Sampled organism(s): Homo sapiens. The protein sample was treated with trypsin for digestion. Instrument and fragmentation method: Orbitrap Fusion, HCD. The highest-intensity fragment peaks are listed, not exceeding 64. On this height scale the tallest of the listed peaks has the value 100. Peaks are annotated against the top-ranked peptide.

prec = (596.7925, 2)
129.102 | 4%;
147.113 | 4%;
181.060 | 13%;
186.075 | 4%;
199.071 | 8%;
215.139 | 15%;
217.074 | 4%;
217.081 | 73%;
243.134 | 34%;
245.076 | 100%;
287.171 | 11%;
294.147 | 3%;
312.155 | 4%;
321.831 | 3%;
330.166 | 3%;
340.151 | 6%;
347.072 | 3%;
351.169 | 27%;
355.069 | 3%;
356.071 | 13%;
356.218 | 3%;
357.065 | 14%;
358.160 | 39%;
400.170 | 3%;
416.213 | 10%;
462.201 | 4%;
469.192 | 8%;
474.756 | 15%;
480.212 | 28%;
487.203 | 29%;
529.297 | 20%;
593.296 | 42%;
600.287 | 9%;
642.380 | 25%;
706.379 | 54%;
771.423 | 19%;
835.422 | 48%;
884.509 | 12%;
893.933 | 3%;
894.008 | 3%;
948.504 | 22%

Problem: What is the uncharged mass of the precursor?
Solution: Take the m/z, subtract 1.00728, multiply what remains by 2, and you get 1191.570 Da.

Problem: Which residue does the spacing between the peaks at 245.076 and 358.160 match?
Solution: For a gap of 113.084, the match is leucine or isoleucine (L/I), with residue mass 113.084.

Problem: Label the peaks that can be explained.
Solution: 245.076: b2 | 217.081: a2 | 706.379: y6 | 835.422: y7 | 593.296: y5 | 358.160: b3 | 243.134: int(EL) | 487.203: b4 | 480.212: y4 | 351.169: y3 | 642.380: y6-CH4SO | 948.504: y8 | 529.297: y5-CH4SO | 771.423: y7-CH4SO | 474.756: y8^2+ | 215.139: int(EL-CO) | 884.509: y8-CH4SO | 287.171: y3-CH4SO | 416.213: y4-CH4SO | 600.287: b5 | 469.192: b4-H2O | 340.151: b3-H2O | 129.102: y1-H2O | 462.201: y4-H2O | 147.113: y1 | 330.166: a3 | 294.147: y2 | 356.218: int(LEI)

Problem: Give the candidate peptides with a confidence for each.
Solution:
  DELEIIEGM[Oxidation]K (confidence 0.99)

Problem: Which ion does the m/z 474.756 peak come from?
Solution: The signal at m/z 474.756 corresponds to y8^2+, namely the last 8 residues (LEIIEGMK), charge 2+.

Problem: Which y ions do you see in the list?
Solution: y1, y2, y3, y4, y5, y6, y7 and y8.

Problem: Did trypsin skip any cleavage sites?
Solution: No missed cleavages.